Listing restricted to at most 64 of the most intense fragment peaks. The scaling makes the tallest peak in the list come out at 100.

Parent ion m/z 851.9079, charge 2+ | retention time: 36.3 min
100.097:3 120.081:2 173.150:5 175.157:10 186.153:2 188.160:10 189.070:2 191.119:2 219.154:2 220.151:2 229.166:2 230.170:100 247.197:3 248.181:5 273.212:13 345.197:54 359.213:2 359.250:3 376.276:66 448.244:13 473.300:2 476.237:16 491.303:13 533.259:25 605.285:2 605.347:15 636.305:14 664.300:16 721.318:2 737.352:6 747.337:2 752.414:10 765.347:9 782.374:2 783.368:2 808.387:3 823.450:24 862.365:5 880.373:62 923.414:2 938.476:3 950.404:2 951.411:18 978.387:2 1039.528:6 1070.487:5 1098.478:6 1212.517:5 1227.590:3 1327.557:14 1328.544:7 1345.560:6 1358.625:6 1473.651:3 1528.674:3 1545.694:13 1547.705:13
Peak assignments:
- 376.28: y1
- 491.30: y2
- 605.35: y3
- 752.41: y4
- 823.45: y5
- 938.48: y6
- 1039.53: y7
- 1227.59: y9
- 1358.63: y10
- 345.20: b1
- 476.24: b2
- 533.26: b3
- 664.30: b4
- 765.35: b5
- 880.37: b6
- 951.41: b7
- 1098.48: b8
- 1212.52: b9
- 1327.56: b10
- 359.25: y1-NH3
- 747.34: b5-H2O
- 862.37: b6-H2O
- 448.24: a2
- 636.31: a4
- 737.35: a5
- 923.41: a7
- 1070.49: a8
- 189.07: internal MG
- 120.08: Imm-F
- 230.17: tag ion
Putative peptide: (tmt)-DMGMTDAFNDK(tmt)
ID confidence: firm
Theoretical neutral mass: 1701.8108 Da
Mass error: -5.6 ppm
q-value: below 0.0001
Protein: Alpha-1-antitrypsin precursor (serpina1, Q5SPJ4)
Location: 341-351
Protein's organism: Danio rerio
Stretches of unproven order: none

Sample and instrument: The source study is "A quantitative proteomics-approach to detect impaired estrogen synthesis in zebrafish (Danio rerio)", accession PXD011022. In terms of species, the sample is from Danio rerio. Sample details: material: testis; time: 21 days exposure. Digest: trypsin. The data come from Q Exactive.